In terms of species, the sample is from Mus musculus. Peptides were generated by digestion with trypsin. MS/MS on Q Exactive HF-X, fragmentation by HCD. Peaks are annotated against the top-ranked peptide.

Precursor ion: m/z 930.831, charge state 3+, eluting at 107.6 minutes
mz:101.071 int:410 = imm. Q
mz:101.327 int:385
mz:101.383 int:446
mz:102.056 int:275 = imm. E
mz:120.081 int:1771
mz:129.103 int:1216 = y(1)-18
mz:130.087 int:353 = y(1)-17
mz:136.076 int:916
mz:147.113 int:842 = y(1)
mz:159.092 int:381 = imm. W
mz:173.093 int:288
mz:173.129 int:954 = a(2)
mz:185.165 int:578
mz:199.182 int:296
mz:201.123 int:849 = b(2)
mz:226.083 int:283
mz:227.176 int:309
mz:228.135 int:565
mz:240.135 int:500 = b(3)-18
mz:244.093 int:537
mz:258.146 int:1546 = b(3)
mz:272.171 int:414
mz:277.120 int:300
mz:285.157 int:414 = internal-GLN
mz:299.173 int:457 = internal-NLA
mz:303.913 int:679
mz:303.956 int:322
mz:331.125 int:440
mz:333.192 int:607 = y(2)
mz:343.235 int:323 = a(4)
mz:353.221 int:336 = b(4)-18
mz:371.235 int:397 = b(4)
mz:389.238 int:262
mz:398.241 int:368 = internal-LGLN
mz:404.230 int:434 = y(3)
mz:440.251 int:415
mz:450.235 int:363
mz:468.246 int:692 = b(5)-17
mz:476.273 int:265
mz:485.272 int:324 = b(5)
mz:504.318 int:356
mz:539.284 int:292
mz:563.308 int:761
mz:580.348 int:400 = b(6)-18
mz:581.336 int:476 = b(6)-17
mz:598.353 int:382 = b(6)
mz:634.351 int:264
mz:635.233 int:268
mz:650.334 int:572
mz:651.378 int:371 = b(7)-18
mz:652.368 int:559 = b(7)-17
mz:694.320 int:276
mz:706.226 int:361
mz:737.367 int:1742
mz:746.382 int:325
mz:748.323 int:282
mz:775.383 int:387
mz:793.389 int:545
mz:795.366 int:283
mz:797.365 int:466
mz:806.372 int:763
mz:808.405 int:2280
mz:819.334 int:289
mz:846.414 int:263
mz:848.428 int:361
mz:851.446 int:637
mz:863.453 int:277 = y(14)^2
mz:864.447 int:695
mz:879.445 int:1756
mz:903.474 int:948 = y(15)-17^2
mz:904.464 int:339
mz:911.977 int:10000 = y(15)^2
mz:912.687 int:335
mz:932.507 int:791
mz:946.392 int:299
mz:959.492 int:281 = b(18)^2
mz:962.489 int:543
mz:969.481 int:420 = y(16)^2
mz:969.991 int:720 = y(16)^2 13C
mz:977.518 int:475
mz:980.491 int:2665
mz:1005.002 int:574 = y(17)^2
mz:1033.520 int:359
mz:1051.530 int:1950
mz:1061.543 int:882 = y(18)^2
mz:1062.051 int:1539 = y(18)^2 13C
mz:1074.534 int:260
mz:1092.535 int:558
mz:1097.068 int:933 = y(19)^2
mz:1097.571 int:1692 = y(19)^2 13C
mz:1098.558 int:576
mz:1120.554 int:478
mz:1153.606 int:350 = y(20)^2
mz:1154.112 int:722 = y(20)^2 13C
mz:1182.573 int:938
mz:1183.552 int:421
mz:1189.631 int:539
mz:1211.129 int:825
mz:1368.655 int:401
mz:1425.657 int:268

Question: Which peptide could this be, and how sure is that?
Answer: SLGLNLALADPPENDRLQILNEAWK, 0.99
Likely co-fragmented peptide: EKLC(cam)YVALDFENEMATAASSSSLEK, 3+, precursor 931.77. Ions: y(3) at 389.238, y(4) at 476.273, y(6) at 650.334, b(5) at 694.320, y(7) at 737.367, b(6) at 793.389, y(8) at 808.405, y(9) at 879.445, b(8) at 977.518, y(10) at 980.491, y(11) at 1051.530, b(9) at 1092.535, y(12) at 1182.573, b(11) at 1368.655, y(14) at 1425.657